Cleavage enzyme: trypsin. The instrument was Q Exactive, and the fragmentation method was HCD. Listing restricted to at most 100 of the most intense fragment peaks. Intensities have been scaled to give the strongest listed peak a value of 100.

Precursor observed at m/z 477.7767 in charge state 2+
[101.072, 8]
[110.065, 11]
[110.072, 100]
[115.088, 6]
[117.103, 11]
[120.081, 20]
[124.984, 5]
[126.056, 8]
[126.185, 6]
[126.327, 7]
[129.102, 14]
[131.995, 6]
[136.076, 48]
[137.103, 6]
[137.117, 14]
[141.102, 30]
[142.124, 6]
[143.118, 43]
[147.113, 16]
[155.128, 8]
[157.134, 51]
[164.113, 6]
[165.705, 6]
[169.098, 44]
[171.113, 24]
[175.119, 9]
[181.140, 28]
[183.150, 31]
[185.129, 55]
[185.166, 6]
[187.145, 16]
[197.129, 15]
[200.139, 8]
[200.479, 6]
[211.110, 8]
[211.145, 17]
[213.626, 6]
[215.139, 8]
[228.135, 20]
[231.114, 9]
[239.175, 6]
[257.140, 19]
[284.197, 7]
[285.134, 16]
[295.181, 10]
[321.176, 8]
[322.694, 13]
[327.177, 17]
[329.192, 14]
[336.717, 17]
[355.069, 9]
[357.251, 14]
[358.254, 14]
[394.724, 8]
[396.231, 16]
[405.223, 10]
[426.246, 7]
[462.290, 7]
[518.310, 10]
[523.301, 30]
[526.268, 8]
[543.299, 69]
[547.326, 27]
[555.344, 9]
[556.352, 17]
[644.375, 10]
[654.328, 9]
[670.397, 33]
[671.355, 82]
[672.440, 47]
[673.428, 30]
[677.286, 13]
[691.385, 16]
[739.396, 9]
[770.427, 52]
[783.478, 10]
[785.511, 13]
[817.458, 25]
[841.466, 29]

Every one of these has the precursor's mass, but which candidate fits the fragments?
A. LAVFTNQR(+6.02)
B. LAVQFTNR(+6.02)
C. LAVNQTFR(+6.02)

B fits best. Match counts for b and y ions: 6 for A, 9 for B and 6 for C.

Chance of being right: 0.99
Fragment matches:
181.14: y1
295.18: y2
396.23: y3
543.30: y4
671.36: y5
770.43: y6
841.47: y7
185.13: b2
284.20: b3
164.11: y1-NH3
526.27: y4-NH3
654.33: y5-NH3
327.18: y5-H2O++
157.13: a2
101.07: imm(Q)
120.08: imm(F)